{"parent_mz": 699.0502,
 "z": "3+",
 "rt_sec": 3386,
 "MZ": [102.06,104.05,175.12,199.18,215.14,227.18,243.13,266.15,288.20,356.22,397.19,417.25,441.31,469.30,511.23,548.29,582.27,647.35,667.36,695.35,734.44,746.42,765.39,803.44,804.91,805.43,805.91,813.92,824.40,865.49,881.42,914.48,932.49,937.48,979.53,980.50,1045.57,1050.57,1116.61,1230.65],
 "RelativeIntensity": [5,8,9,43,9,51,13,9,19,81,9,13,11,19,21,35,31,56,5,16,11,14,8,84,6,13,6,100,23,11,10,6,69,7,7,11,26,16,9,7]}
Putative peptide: LLEIPPAMNALEGVVMELR - almost certain, 99%
Chemical formula: C93H159N23O27S2 | Error: +3.4 ppm | Share of listed intensity explained: 90% | Backbone bonds with an ion: 16 of 18 | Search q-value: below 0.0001 | Organism: Akkermansia muciniphila
Annotation:
ion	m/z
imm E	102.06
imm M	104.05
y1	175.12
a2	199.18
int(LE-CO)	215.14
b2	227.18
int(LE)	243.13
int(PPA)	266.15
y2	288.20
b3	356.22
int(PPAM)	397.19
y3	417.25
a4	441.31
b4	469.30
int(PPAMN)	511.23
y4	548.29
int(PPAMNA)	582.27
y5	647.35
b7	734.44
y6	746.42
y14^2+	765.39
y7	803.44
y15-H2O^2+	804.91
y15^2+	813.92
b8	865.49
y8-H2O	914.48
y8	932.49
b9	979.53
y9	1045.57
b10	1050.57
y10	1116.61
y11	1230.65

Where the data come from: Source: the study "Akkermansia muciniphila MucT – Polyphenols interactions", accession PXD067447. The sample was taken from Akkermansia muciniphila ATCC BAA-835. Sample details: strain: MucT (ATCC BAA-835); material: cells; medium: basal medium; treatment: vehicle control; time: 21 h. The protease here was trypsin. These are HCD spectra acquired on Orbitrap Exploris 480.